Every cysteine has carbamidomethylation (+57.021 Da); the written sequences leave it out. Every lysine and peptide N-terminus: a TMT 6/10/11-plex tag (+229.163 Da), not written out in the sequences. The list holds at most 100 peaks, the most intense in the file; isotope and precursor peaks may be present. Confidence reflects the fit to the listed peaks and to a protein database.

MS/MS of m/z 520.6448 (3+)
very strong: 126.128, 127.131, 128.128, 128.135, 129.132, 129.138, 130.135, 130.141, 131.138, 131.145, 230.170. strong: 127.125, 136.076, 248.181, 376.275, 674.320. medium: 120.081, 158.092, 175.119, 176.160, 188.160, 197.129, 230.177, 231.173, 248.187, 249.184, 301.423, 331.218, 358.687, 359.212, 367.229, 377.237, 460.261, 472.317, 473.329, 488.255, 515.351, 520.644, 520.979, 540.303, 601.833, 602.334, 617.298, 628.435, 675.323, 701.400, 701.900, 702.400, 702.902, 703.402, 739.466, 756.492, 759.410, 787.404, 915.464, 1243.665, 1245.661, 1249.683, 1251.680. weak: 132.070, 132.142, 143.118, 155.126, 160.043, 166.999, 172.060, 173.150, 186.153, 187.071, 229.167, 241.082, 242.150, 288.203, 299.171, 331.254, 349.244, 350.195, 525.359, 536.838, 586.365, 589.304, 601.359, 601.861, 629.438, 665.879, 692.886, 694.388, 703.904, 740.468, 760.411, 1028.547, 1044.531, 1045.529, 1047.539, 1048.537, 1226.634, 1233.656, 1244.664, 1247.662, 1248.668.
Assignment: EEEGLQLRK (tentative); EEEGIQLRK (tentative)
Observed mass: 1558.913 Da
Assignments under the best match:
126.13	reporter ion
127.13	reporter ion
127.13	reporter ion
128.13	reporter ion
128.14	reporter ion
129.13	reporter ion
129.14	reporter ion
130.14	reporter ion
130.14	reporter ion
131.14	reporter ion
131.15	reporter ion
132.14	reporter ion M+1
230.17	tag ion
231.17	tag ion M+1
299.17	int(GLQ)
331.22	a1
359.21	b1
376.28	y1
460.26	a2
472.32	y6^2+
488.26	b2
515.35	y2-NH3
520.64	p^3+
520.98	p^3+ M+1
536.84	y7^2+
589.30	a3
601.36	y8^2+
601.86	y8^2+ M+1
617.30	b3
628.44	y3-NH3
629.44	y3-NH3 M+1
674.32	b4
675.32	b4 M+1
756.49	y4-NH3
759.41	a5
760.41	a5 M+1
787.40	b5
915.46	b6
1028.55	b7

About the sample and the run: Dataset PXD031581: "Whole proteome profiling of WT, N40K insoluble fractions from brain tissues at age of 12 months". Sample source (organism): Mus musculus. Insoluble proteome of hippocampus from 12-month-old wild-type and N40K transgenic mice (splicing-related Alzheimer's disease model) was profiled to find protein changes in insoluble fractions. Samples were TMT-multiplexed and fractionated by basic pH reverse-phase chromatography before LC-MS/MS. Conditions of this sample: run type: fraction series; material: hippocampus; time: 12 months of age; extract: RIPA-insoluble fraction (8 M urea, 2% SDS); tmt mix: wild type and N40K transgenic; fraction: 33. The proteins had been digested by trypsin. Tandem mass spectra were obtained on Q Exactive HF by means of HCD fragmentation.